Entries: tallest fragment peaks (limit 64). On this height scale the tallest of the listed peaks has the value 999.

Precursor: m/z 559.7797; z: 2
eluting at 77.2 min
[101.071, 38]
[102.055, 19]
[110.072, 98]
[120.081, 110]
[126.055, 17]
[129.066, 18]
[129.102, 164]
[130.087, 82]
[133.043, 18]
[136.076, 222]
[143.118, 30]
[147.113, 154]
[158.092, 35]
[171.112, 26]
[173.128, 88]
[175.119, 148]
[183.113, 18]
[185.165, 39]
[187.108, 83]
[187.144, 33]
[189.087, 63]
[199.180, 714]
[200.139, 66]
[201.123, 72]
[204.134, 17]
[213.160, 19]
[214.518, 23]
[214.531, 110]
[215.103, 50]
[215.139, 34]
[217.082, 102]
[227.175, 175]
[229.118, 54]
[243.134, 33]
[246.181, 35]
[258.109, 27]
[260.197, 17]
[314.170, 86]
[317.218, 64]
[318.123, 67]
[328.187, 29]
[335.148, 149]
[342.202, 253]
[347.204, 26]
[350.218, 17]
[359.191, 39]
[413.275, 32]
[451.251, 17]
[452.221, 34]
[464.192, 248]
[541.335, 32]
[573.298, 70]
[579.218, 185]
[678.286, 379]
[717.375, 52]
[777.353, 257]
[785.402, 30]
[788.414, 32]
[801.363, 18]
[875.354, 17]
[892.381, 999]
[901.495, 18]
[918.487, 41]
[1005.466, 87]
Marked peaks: {"892.38": "y7", "199.18": "a2", "678.29": "y5", "777.35": "y6", "342.20": "b3", "464.19": "y3", "579.22": "y4", "227.18": "b2", "335.15": "y2", "175.12": "y1", "1005.47": "y8", "314.17": "internal-DVV", "187.11": "internal-DV-CO", "201.12": "internal-ID-CO", "318.12": "y2-NH3", "229.12": "internal-ID", "215.10": "internal-DV", "158.09": "y1-NH3", "328.19": "internal-IDV", "102.06": "imm. E", "133.04": "imm. C(cam)", "875.35": "y7-NH3"}
Candidate: LIDVVDEC[Carbamidomethyl]R
How sure: very strong
Runners-up: nothing close
Calculated mass: 1117.5438 Da
Bonds covered: 8 of 8
Order not fixed by the main ion series: none

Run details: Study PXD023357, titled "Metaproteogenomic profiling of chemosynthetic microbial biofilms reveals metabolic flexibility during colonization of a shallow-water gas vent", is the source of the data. Enzyme: trypsin.